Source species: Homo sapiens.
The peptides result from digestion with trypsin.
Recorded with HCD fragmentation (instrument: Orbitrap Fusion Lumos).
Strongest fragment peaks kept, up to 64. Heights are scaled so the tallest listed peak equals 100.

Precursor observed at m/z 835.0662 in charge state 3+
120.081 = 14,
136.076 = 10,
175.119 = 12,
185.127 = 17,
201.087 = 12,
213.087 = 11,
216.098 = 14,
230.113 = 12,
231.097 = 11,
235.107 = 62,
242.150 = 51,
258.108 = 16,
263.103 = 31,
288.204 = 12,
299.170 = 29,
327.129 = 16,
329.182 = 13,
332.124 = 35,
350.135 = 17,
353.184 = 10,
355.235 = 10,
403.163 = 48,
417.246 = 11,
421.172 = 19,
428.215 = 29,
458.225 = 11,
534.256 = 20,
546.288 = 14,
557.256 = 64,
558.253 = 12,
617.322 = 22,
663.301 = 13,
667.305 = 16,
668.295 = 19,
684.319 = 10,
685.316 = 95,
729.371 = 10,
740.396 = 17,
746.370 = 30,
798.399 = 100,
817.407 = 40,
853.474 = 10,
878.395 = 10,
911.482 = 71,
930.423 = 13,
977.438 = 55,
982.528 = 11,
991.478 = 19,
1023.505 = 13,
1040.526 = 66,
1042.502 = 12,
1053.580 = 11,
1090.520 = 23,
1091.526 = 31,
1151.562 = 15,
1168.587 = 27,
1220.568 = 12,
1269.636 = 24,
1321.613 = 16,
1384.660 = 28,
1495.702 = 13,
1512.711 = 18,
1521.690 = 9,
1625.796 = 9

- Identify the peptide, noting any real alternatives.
  DFSALESQLQDTQELLQEENR(+10)
Match probability: 0.99

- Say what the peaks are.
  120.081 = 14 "imm F",
136.076 = 10 "?",
175.119 = 12 "?",
185.127 = 17 "y1",
201.087 = 12 "?",
213.087 = 11 "?",
216.098 = 14 "int(SQ)",
230.113 = 12 "int(TQ)",
231.097 = 11 "?",
235.107 = 62 "a2",
242.150 = 51 "int(QL)",
258.108 = 16 "int(QE)",
263.103 = 31 "b2",
288.204 = 12 "?",
299.170 = 29 "y2",
327.129 = 16 "?",
329.182 = 13 "int(SQL)",
332.124 = 35 "b3-H2O",
350.135 = 17 "b3",
353.184 = 10 "?",
355.235 = 10 "int(LLQ)",
403.163 = 48 "b4-H2O",
417.246 = 11 "?",
421.172 = 19 "b4",
428.215 = 29 "y3",
458.225 = 11 "int(LESQ)",
534.256 = 20 "b5",
546.288 = 14 "?",
557.256 = 64 "y4",
558.253 = 12 "?",
617.322 = 22 "?",
663.301 = 13 "b6",
667.305 = 16 "y5-H2O",
668.295 = 19 "y5-NH3",
684.319 = 10 "y11-NH3^2",
685.316 = 95 "y5",
729.371 = 10 "?",
740.396 = 17 "?",
746.370 = 30 "?",
798.399 = 100 "y6",
817.407 = 40 "?",
853.474 = 10 "?",
878.395 = 10 "b8",
911.482 = 71 "y7",
930.423 = 13 "?",
977.438 = 55 "?",
982.528 = 11 "?",
991.478 = 19 "b9",
1023.505 = 13 "y8-NH3",
1040.526 = 66 "y8",
1042.502 = 12 "?",
1053.580 = 11 "?",
1090.520 = 23 "?",
1091.526 = 31 "?",
1151.562 = 15 "y9-NH3",
1168.587 = 27 "y9",
1220.568 = 12 "?",
1269.636 = 24 "y10",
1321.613 = 16 "?",
1384.660 = 28 "y11",
1495.702 = 13 "y12-NH3",
1512.711 = 18 "y12",
1521.690 = 9 "?",
1625.796 = 9 "y13"

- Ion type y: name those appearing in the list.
  y1, y2, y3, y4, y5, y6, y7, y8, y9, y10, y11, y12 and y13.

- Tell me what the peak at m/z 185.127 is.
  The signal at m/z 185.127 is annotated y1: the last residue (R), charge 1+.